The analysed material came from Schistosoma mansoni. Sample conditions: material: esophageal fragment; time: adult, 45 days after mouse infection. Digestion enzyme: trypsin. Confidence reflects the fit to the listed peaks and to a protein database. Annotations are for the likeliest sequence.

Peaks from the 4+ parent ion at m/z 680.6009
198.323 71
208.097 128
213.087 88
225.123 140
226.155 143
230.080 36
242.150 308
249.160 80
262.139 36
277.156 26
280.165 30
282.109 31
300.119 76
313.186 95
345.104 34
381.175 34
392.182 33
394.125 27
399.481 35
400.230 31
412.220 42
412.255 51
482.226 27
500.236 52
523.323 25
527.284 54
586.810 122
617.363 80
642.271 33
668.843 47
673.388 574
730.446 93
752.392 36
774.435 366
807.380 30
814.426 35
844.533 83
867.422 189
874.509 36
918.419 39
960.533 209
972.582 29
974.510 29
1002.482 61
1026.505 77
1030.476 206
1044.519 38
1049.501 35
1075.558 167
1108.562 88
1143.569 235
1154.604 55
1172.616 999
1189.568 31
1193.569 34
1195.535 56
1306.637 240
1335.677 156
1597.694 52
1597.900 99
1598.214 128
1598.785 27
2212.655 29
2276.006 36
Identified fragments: 262.14: y(2) +DK; 673.39: y(6); 774.44: y(7) +T; 960.53: y(9) +SV; 1075.56: y(10) +D; 1172.62: y(11) +P; 586.81: y(11)++; 1335.68: y(12) +Y; 242.15: b(2) +LQ; 1108.56: b(10); 1154.60: y(11)-H2O; 225.12: b(2)-NH3; 213.09: internal PD; 226.16: internal PK; 249.16: internal YL-CO; 277.16: internal YL; 282.11: internal PDS-H2O; 300.12: internal PDS; 313.19: internal PSK; 345.10: internal NDD; 392.18: internal DYL; 394.13: internal DDY; 412.22: internal PTVN; 412.26: internal PSKV; 500.24: internal PDSVT; 523.32: internal PKPTV; 527.28: internal PSKVD; 642.27: internal PTVNDD
Candidate peptides: {"LQPKPTVNDDYLYPDSVTPSKVDK": "high, 90%"}
PTMs: none
Molecular formula: C122H191N29O41
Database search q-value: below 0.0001
Protein match: Putative rhoptry associated membrane antigen (A0A3Q0KHA7)
Stretches of unproven order: L1-Q2, P3-D10, Y11-L12, S16-V17, P19-V22, D23-K24